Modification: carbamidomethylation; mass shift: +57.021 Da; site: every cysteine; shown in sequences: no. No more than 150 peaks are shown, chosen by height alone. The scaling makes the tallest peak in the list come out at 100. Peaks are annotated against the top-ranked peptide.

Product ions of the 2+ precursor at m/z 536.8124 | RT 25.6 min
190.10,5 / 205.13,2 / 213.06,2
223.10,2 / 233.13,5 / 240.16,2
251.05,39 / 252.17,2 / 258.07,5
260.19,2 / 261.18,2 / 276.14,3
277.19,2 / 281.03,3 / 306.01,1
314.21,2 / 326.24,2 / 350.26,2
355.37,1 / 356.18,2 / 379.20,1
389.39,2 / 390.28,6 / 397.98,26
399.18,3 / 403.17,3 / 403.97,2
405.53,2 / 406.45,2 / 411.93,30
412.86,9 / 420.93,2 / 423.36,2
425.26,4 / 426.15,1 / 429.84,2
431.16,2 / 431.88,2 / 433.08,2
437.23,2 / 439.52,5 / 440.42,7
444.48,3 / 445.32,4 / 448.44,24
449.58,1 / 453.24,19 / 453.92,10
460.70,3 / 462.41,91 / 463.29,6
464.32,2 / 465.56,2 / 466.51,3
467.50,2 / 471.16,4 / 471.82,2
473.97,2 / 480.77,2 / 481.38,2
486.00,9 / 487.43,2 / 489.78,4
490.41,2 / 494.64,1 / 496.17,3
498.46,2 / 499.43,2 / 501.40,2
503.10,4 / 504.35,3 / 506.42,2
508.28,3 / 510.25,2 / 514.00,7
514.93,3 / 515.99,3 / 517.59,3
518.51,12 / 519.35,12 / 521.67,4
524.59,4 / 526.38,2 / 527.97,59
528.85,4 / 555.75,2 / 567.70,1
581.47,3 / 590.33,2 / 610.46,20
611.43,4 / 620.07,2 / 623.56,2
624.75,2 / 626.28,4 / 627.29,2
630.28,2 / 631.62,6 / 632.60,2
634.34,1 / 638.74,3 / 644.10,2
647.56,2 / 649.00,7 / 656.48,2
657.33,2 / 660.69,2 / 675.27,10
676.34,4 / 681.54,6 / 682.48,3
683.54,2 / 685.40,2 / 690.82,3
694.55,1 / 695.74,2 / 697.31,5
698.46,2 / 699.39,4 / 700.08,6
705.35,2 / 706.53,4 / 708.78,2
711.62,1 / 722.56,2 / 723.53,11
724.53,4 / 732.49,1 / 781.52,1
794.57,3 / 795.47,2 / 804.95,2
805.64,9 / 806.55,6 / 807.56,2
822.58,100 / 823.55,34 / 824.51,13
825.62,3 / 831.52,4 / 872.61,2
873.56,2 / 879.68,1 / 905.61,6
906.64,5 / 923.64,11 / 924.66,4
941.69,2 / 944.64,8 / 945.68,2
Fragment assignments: y2 +TM = 251.05; y6 = 675.27; y7 +R = 831.52; y8 +L = 944.64; b5 = 610.46; b6 +L = 723.53; b7 +V = 822.58; b7^2 = 411.93; b8 +T = 923.64; b8^2 = 462.41; y2-18 = 233.13; y4-18 = 445.32; b6-17 = 706.53; b7-17 = 805.64; b8-18 = 905.61; parent-18^2 = 527.97; b5 isotope = 611.43; y6 isotope = 676.34; b6 isotope = 724.53; b7 isotope = 823.55; b8 isotope = 924.66; y8 isotope = 945.68
Best match: KLRPDLVTM
Confidence: 99%
Molecular formula: C47H85N13O13S
Error: -0.7 ppm
Matched intensity: 51%
Source protein: Protein CcdB (ccdB, P45709)
Residues: 44-52
Neutral mass: 1071.610 Da

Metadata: The sample under study is from Bacillus subtilis subsp. subtilis str. 168. The sample: strain: 168 trp+; material: cells (intracellular proteins); extract: Arg-C digest; method: LTQ Orbitrap Elite, CID. The method of fragmentation was CID. Low-resolution MS/MS; allow 0.5 m/z on fragment masses.